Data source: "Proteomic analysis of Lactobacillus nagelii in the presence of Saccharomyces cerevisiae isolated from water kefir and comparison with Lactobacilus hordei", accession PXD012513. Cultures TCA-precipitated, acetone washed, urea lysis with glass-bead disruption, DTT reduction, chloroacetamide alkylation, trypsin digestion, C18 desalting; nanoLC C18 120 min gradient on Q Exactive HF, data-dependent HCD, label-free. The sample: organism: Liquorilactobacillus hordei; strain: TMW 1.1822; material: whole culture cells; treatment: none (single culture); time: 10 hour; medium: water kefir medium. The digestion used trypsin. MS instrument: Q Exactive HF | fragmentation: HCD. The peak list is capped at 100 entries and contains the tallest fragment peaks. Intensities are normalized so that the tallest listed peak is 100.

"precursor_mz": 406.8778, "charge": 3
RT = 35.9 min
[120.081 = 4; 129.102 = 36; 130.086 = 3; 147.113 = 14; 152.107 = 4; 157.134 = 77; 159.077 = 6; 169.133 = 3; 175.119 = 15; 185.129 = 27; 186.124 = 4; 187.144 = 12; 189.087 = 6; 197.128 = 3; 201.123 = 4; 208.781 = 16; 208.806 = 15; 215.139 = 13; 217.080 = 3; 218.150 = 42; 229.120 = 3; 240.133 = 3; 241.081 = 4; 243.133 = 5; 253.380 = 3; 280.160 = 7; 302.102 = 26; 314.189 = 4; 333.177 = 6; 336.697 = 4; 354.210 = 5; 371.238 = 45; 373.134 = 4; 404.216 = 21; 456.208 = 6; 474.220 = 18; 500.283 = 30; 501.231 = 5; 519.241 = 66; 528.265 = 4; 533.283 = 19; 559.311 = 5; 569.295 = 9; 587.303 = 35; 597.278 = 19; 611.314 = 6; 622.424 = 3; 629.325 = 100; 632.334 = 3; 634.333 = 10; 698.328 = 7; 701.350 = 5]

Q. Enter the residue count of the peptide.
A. Number of residues: 11.

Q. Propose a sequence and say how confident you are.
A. SEKELIDADAK
Confidence: confident, 99%

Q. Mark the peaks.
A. 129.102: y1-H2O; 130.086: y1-NH3; 147.113: y1; 189.087: a2; 201.123: y2-NH3; 217.080: b2; 218.150: y2; 333.177: y3; 373.134: internal-DADA; 404.216: y4; 456.208: b4-H2O; 474.220: b4; 501.231: y5-H2O; 519.241: y5; 559.311: a5; 569.295: b5-H2O; 587.303: b5

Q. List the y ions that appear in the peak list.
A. y1, y2, y3, y4 and y5.

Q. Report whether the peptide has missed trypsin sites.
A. The chain stayed uncut after K3, which makes 1.